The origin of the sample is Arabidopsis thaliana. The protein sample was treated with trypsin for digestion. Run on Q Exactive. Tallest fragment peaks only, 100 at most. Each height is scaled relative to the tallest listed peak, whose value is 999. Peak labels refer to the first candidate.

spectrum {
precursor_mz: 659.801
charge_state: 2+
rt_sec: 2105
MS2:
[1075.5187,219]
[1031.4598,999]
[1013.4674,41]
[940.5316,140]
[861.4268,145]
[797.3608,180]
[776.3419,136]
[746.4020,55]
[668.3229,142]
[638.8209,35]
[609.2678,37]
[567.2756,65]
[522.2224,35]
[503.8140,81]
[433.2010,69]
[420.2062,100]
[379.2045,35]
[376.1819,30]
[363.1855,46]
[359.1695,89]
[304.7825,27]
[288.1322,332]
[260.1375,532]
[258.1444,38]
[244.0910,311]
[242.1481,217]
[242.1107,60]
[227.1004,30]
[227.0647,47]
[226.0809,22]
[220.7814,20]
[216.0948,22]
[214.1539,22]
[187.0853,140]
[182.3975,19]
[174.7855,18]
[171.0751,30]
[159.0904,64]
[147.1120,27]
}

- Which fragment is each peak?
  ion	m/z
y1	147.11
y3	363.19
y4	420.21
y5	567.28
y6	668.32
y7	797.36
y9	1031.46
y10^2+	609.27
b2	288.13
b3	359.17
y2-H2O	258.14
a2	260.14
imm. W	159.09

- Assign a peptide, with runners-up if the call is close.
  TWAYETFGSEK, probability 0.99

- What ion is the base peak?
  Peak m/z 1031.4598 -> y9: the last 9 residues (AYETFGSEK), charge 1+.

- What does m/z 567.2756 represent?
  The ion observed at m/z 567.2756 is y5. It represents the last 5 residues (FGSEK), charge 1+.

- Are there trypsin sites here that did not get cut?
  No missed cleavages.